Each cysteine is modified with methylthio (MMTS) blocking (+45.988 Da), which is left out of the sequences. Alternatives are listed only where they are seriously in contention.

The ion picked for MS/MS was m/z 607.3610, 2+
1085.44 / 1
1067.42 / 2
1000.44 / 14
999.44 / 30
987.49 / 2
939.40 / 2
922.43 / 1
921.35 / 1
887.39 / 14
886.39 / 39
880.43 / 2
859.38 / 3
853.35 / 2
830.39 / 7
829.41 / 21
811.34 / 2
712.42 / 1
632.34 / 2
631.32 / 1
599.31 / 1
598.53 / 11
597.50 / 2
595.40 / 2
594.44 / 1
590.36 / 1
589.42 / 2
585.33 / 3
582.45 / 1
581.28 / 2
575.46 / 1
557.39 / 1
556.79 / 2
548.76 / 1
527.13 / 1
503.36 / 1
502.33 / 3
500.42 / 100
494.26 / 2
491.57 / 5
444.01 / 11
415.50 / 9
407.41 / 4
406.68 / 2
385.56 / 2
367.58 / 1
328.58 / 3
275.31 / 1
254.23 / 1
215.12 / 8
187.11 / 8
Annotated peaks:
y4	502.33
y7	829.41
y7^2	415.50
y8	886.39
y8^2	444.01
y9	999.44
y9^2	500.42
y10^2	556.79
b2	215.12
b9	939.40
a2	187.11
parent-H2O^2	598.53
y4 iso1	503.36
y7 iso1	830.39
y8 iso1	887.39
y9 iso1	1000.44
Shortlist:
#1 TILGPTENIKK	high, 99%
Modifications: none
Formula: C54H96N14O17
Calculated mass: 1212.7078 Da
Error: -0.3 ppm
Intensity explained: 82%
Bond coverage: 6 of 10
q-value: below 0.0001
Protein's organism: Bemisia tabaci
Residues the ladder does not order: P5-E7, N8-I9

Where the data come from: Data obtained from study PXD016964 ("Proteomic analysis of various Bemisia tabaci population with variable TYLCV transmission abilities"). The origin of the sample is Bemisia tabaci. Sample conditions: material: whole adult insects; medium: cotton seedlings. Digest: trypsin. Note that the instrument was LTQ Orbitrap Velos. Fragments were measured at unit resolution, so match them within 0.5 m/z.